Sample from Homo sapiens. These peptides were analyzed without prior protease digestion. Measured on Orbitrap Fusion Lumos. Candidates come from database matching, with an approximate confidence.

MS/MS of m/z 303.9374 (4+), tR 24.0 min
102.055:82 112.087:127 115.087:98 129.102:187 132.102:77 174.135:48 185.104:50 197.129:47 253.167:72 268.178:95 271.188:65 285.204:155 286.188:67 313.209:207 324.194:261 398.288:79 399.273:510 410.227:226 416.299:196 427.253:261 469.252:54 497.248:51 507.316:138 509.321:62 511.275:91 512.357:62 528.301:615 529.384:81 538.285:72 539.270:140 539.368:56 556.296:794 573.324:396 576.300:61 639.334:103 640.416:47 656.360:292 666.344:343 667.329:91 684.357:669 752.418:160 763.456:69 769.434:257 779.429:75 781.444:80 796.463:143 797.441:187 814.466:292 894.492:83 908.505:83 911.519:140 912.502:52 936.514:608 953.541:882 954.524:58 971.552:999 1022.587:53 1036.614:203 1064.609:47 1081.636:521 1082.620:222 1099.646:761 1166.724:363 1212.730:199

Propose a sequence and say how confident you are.
RRNEQIRKL - 99%

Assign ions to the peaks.
y1 (132.102), y3 (416.299), y4 (529.384), b2 (313.209), b3 (427.253), b4 (556.296), b5 (684.357), b6 (797.441), b7 (953.541), b8 (1081.636), y3-H2O (398.288), y3-NH3 (399.273), y4-NH3 (512.357), y5-NH3 (640.416), b3-NH3 (410.227), b4-H2O (538.285), b4-NH3 (539.270), b5-H2O (666.344), b5-NH3 (667.329), b6-H2O (779.429), b7-NH3 (936.514), b8-NH3 (1064.609), a4 (528.301), a5 (656.360), parent (1212.730), internal RK (285.204), Imm-E (102.055), Imm-R-NH3 (112.087)

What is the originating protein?
Golgin subfamily A member 1 (GOLGA1, Q92805), residues 62 to 70.